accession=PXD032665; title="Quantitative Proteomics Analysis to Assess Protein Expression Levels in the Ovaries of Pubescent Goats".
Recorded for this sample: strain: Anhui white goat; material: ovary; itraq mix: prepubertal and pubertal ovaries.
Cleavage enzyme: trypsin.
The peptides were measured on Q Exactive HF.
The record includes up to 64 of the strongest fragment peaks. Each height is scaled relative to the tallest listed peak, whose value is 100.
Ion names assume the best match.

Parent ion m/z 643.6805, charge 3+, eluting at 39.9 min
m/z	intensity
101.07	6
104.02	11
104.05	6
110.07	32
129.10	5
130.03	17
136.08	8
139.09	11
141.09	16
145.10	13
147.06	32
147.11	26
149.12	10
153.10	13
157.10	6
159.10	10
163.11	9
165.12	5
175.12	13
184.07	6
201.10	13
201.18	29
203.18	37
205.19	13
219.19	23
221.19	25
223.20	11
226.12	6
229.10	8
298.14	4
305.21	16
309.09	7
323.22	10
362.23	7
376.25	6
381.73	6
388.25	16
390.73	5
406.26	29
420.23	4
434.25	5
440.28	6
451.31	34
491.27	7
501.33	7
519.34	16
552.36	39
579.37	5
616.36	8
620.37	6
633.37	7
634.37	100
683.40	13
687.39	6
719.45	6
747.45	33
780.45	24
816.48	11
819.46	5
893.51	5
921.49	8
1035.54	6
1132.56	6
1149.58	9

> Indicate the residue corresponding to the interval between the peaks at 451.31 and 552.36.
Taking the difference yields 101.05, in agreement with threonine (T), residue mass 101.05.

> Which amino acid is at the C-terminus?
K, that is, lysine.

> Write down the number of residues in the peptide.
The peptide is 11 residues long.

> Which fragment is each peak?
634.37 b3 | 552.36 y2 | 451.31 y1 | 747.45 b4 | 406.26 b1 | 780.45 y4 | 519.34 b2 | 305.21 intact tag | 683.40 y3 | 1149.58 b7 | 921.49 b5 | 616.36 b3-H2O | 501.33 b2-H2O | 1035.54 b6 | 381.73 y4-H2O(2+) | 719.45 a4 | 1132.56 b7-NH3 | 104.05 imm(M) | 390.73 y4(2+)

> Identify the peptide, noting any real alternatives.
[iTRAQ8plex]-TIDLC[Propionamide]NNPMTK[iTRAQ8plex]
Confidence: 90%

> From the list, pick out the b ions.
b1, b2, b3, b4, b5, b6 and b7.

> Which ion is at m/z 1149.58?
Ion b7 is the peak at m/z 1149.58: the first 7 residues (TIDLCNN), charge 1+.

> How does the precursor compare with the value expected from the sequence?
Error in ppm: -6.4 (calculated m/z 643.6846).